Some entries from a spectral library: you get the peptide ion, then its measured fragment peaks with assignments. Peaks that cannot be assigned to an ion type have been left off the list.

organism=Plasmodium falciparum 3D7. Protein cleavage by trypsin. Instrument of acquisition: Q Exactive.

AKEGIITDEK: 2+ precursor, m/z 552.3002
[130.086, 0.128] = y1-NH3
[147.113, 0.207] = y1
[200.140, 0.348] = b2
[258.145, 0.476] = y2-H2O
[276.153, 0.258] = y2
[329.182, 0.382] = b3
[492.229, 0.504] = y4
[516.785, 0.141] = y9^2
[605.317, 0.397] = y5
[775.417, 0.689] = y7
[828.449, 0.236] = b8
[886.452, 0.245] = y8-H2O
[904.464, 1.000] = y8
How sure: almost certain